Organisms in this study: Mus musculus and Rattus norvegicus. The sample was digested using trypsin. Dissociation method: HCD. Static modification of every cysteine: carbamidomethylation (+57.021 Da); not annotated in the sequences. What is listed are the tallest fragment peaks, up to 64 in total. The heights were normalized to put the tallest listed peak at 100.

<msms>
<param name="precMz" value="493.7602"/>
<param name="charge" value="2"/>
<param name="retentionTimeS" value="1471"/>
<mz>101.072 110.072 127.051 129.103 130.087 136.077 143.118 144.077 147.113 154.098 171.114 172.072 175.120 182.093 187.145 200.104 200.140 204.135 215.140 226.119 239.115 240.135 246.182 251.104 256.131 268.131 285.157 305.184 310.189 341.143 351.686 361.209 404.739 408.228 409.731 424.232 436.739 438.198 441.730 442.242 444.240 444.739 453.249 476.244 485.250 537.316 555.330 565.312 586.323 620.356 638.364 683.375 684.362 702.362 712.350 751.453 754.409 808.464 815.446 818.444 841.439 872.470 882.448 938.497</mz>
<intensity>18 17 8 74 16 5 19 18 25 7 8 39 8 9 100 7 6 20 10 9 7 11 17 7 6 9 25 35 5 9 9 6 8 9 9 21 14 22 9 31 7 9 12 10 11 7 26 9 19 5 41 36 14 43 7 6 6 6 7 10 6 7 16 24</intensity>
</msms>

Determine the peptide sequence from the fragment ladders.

Neutral mass 985.506 Da (precursor m/z 493.7602, 2+).

Take water plus a proton (19.018) as the start and read the y series from the C-terminus:
y1 147.113: +128.095 = K
y2 204.135: +57.022 = G
y3 305.184: +101.049 = T
y4 442.242: +137.058 = H
y5 555.330: +113.088 = L/I
y6 702.362: +147.032 = M(+15.99)
y7 815.446: +113.084 = L/I
y8 872.470: +57.024 = G
Whole peptide (MH+) minus the last y ion: 114.04 = N

b ladder as read from the N-terminus, with a proton (1.007) as the base:
b2 172.072: +171.065 = a gap (could be G + N, in either order)
b3 285.157: +113.085 = L/I

NGLM(ox)LHTGK matches; calculated mass 985.502 Da. Caveat: nothing in these steps tells L from I.

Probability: 99%
Peak annotations: 110.07 Imm-H, 129.10 y1-H2O+, 130.09 y1-NH3+, 144.08 a2+, 147.11 y1+, 172.07 b2+, 204.14 y2+, 268.13 b3-NH3+, 285.16 b3+, 305.18 y3+, 351.69 y6++, 404.74 y8-CH4SO++, 408.23 y7++, 424.23 y4-H2O+, 436.74 y8++, 442.24 y4+, 485.25 prec-NH3++, 537.32 y5-H2O+, 555.33 y5+, 638.36 y6-CH4SO+, 702.36 y6+, 751.45 y7-CH4SO+, 815.45 y7+, 872.47 y8+
Probably co-isolated: TLQAKPSAPPQDVK [z=3] - 215.14 b2+, 246.18 y2+, 361.21 y3+, 586.32 y5+, 683.38 y6+, 754.41 y7+, 841.44 y8+, 938.50 y9+